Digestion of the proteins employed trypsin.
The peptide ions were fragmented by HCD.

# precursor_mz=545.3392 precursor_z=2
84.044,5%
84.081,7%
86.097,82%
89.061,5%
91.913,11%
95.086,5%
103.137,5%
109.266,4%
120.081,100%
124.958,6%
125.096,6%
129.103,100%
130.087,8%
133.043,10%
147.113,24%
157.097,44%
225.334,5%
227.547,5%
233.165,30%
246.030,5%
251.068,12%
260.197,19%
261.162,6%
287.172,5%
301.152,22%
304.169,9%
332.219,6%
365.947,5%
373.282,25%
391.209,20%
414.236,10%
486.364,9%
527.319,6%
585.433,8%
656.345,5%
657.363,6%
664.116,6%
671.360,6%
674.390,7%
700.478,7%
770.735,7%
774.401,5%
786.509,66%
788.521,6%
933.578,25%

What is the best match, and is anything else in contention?
[Carbamyl]-LFSNVLILK - 99%

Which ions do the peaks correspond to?
147.11 y1; 260.20 y2; 373.28 y3; 486.36 y4; 585.43 y5; 786.51 y7; 933.58 y8; 157.10 b1; 304.17 b2; 130.09 y1-NH3; 129.10 a1; 301.15 SNV internal; 414.24 SNVL internal; 84.08 Imm-K-NH3; 86.10 Imm-L/I; 120.08 Imm-F

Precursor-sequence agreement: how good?
Theory gives m/z 545.3370; the error is then +4.1 ppm.

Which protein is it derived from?
Zinc finger homeobox protein 4 (ZFHX4, Q86UP3), residues 1909 to 1917.

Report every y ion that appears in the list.
y1, y2, y3, y4, y5, y7 and y8.